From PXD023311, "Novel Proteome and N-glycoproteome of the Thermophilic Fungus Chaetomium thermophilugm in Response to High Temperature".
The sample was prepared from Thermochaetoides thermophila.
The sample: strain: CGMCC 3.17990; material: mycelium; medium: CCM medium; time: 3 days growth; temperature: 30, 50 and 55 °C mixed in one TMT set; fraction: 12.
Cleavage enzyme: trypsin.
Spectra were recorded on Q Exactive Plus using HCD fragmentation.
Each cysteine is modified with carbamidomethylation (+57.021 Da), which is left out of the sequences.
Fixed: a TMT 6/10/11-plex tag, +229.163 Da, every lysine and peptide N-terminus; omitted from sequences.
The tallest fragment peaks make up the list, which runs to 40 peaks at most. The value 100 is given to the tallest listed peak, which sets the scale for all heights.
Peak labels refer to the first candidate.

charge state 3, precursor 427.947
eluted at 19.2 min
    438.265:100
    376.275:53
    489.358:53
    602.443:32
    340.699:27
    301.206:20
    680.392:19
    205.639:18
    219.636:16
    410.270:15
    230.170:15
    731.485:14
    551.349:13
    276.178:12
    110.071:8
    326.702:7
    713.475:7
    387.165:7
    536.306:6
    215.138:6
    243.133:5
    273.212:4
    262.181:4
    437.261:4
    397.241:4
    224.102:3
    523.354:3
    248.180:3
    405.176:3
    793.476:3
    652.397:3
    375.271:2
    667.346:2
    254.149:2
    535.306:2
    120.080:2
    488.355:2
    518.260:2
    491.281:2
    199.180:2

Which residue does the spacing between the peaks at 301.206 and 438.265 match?
Spacing 137.059 -> histidine (H), residue mass 137.059.

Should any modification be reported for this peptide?
No reportable modification.

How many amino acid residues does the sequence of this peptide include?
7 residues.

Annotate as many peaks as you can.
[(376.275, "y1"), (489.358, "y2"), (602.443, "y3"), (731.485, "y4"), (301.206, "b1"), (438.265, "b2"), (219.636, "b2(2+)"), (551.349, "b3"), (276.178, "b3(2+)"), (680.392, "b4"), (340.699, "b4(2+)"), (793.476, "b5"), (397.241, "b5(2+)"), (713.475, "y4-H2O"), (273.212, "a1"), (410.270, "a2"), (523.354, "a3"), (652.397, "a4"), (215.138, "int. LE-CO"), (243.133, "int. LE"), (110.071, "Imm-H"), (230.170, "tag ion")]

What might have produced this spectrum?
  AHLELLK, probability 99%